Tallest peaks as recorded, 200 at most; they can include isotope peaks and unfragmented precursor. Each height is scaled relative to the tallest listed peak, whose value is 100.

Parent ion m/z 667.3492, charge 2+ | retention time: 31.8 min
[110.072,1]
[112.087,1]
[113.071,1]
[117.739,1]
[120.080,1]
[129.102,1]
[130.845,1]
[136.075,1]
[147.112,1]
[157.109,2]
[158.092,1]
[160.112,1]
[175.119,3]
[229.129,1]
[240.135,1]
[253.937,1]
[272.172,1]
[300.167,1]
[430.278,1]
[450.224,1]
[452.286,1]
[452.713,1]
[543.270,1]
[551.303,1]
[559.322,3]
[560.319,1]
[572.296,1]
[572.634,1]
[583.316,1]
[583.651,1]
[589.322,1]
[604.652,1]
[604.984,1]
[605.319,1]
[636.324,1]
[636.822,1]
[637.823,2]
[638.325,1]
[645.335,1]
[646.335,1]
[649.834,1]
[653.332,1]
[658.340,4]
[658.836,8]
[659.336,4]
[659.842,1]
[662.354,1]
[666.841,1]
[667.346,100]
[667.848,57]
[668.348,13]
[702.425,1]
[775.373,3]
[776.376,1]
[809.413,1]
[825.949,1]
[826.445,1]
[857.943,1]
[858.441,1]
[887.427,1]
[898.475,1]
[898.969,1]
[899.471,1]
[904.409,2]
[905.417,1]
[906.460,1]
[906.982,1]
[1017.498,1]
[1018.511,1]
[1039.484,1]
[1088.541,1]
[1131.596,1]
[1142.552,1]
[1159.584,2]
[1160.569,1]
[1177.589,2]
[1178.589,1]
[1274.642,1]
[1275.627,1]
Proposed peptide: RPTSFADELAAR [99%]
Monoisotopic mass: 1332.6786 Da
Precursor error: +3.9 ppm
Intensity explained: 88%
Bonds covered: 6 of 11
Measured neutral mass: 1332.684 Da
Ions assigned:
mz,ion
112.087,imm R-NH3
120.080,imm F
157.109,y1-H2O
158.092,y1-NH3
175.119,y1
229.129,y2-NH3
300.167,y3-NH3
430.278,y4
452.713,b8++
559.322,y5
658.340,precursor-H2O++
658.836,precursor-NH3++
659.336,precursor-NH3++ 13C
659.842,precursor-NH3++ 13C2
667.346,precursor++
667.848,precursor++ 13C
668.348,precursor++ 13C2
775.373,b7
776.376,b7 13C
904.409,b8
905.417,b8 13C
1017.498,b9
1018.511,b9 13C
1088.541,b10
1142.552,b11-NH3
1159.584,b11
1160.569,y11-NH3
1177.589,y11
1178.589,y11 13C

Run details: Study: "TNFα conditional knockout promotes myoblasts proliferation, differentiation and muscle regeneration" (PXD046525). Biological source: Mus musculus. Recorded for this sample: material: primary myoblasts; genotype: floxed control (Tnf flox); time: 2 days differentiation; extract: cytoplasmic protein fraction. Enzyme used for proteolysis: trypsin. Spectra were acquired by HCD fragmentation; the instrument was Orbitrap Exploris 480.